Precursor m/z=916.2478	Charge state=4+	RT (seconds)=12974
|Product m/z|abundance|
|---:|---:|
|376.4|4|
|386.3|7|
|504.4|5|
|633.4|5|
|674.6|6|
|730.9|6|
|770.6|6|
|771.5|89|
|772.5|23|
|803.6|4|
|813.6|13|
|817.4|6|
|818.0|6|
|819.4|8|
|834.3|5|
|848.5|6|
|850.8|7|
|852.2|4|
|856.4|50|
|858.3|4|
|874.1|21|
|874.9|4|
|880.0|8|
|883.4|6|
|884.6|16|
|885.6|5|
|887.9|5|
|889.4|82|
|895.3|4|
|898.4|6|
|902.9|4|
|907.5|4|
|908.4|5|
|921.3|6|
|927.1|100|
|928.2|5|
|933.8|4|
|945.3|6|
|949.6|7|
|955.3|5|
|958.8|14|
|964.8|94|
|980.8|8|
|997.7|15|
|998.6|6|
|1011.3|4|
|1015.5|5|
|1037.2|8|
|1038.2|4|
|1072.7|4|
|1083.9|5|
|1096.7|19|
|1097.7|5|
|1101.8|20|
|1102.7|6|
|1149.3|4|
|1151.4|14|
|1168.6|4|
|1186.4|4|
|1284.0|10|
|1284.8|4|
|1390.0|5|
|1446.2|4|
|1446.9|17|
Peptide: (+229.16)-SQSSNDTFPTAMHIAAALEVHQVLLPGLQK(+229.16)
Conf.: very strong, 99%
PTMs: a TMT 6/10/11-plex tag on the N-terminus and a TMT 6/10/11-plex tag on K30
Theoretical neutral mass: 3660.9703 Da
Bonds covered: 15 of 29
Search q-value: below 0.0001
Protein: Fumarate hydratase, mitochondrial (Fh, P14408)
Position in protein: 181-210
Observed mass: 3660.962 Da
Identified fragments: 927.1 b24³⁺, 964.8 b25³⁺, 771.5 y5, 889.4 b23³⁺, 856.4 y22³⁺ or b22³⁺, 772.5 y5 iso1, 874.1 b14²⁺, 1101.8 b19²⁺, 1096.7 y8 or b8, 884.6 y6, 997.7 y7, 1151.4 b20²⁺, 958.8 y16²⁺, 813.6 b21³⁺, 1284.0 y22²⁺ or b22²⁺, 980.8 b17²⁺, 1037.2 b18²⁺, 386.3 y5²⁺, 998.6 y7 iso1, 945.3 b16²⁺, 674.6 y4, 848.5 b6, 1390.0 b24²⁺, 1083.9 y18²⁺, 885.6 y6 iso1, 1446.2 b25²⁺, 376.4 y1, 852.2 y13²⁺, 1149.3 y19²⁺

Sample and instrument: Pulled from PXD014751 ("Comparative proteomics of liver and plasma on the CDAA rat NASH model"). Biological source: Rattus norvegicus. Sample details: strain: Han Wistar (RjHan:WI); time: 12 weeks on diet; diet: CDAA and CSAA animals mixed in one TMT plex. Protein digestion was performed with trypsin. How were the spectra acquired? On Orbitrap Fusion Lumos, using CID. Fragment m/z values are accurate only to about 0.5.